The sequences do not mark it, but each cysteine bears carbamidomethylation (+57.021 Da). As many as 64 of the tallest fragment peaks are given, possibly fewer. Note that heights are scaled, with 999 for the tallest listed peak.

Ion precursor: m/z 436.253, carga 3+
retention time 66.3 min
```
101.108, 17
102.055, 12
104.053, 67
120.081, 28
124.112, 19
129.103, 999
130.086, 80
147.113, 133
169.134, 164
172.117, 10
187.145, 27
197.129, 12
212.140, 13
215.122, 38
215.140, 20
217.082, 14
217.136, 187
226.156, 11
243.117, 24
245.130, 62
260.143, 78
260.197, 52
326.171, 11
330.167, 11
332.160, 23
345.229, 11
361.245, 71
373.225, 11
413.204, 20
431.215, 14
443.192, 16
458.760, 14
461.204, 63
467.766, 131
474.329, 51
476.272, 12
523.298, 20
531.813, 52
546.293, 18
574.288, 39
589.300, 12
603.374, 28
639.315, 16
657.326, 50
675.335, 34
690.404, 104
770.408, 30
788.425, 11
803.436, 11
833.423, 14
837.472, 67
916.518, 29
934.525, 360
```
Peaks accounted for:
immonium K	101.108
immonium E	102.055
immonium M	104.053
immonium F	120.081
y1-H2O	129.103
y1-NH3	130.086
y1	147.113
IT-CO internal	187.145
IT-H2O internal	197.129
IT internal	215.140
SE internal	217.082
a2	217.136
KP internal	226.156
b2	245.130
MK internal	260.143
y2	260.197
SEI internal	330.167
PFS internal	332.160
a3	345.229
y3	361.245
b3	373.225
SEIT internal	431.215
y8-H2O^2	458.760
PFSE internal	461.204
y8^2	467.766
y4	474.329
y9-NH3^2	523.298
y9^2	531.813
PFSEI internal	574.288
y5	603.374
PFSEIT internal	675.335
y6	690.404
b7	833.423
y7	837.472
y8-H2O	916.518
y8	934.525
Candidates, best first:
* IMKPFSEITIK	0.99
Modified residues: none | Formula: C61H103N13O16S | Backbone bonds with an ion: 9 of 10 | Protein: Large ribosomal subunit protein uL22 (rplV, A1B032) | Position in protein: 108-118 | Species: Paracoccus denitrificans

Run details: This one is from Paracoccus denitrificans PD1222. Peptides were generated by digestion with trypsin. Instrument: Q Exactive.